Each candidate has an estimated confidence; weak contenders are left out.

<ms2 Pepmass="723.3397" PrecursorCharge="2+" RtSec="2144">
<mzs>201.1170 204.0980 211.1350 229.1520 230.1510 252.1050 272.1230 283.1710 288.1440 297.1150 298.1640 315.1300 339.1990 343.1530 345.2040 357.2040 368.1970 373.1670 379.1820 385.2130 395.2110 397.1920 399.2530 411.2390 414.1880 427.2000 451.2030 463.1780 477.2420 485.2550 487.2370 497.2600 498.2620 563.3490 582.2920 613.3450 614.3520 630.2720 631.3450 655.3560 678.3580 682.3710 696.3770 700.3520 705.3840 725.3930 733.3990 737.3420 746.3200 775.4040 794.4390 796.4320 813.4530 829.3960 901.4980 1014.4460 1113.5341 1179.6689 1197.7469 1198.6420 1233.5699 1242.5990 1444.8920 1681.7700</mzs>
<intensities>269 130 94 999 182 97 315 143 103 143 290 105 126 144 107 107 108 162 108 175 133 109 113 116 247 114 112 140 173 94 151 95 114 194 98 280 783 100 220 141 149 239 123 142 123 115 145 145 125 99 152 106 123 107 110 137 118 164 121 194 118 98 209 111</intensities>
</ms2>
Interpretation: GDVIDSIEANVENA
Estimated confidence: good
Other contenders: -
Formula: C59H96N16O26; Theoretical neutral mass: 1444.6682 Da; Explained intensity: 12%; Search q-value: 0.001; Protein match: Syntaxin-7 (STX7, O15400); Observed mass: 1444.665 Da; Order taken from the database: G1-V3, D5-I7, A9-V11, N13-A14
Fragment matches: y(2) (204.0980) | b(3) (272.1230) | y(3)-H2O (315.1300) | b(4) (385.2130) | b(7) (700.3520) | y(7) (746.3200) | b(8) (829.3960) | b(11) (1113.5341) | b(12) (1242.5990)

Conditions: The sample material stems from Homo sapiens. The sample: run type: fraction series; strain: IHW09052; material: HLA-homozygous B lymphoblastoid cells; medium: RPMI with 15% fetal bovine serum and sodium pyruvate; extract: HLA-DQ-bound peptides (SPVL3 antibody affinity eluate); fraction: RP-HPLC fraction 23. No protease digestion was performed before the peptides were measured. Instrument = TripleTOF 5600.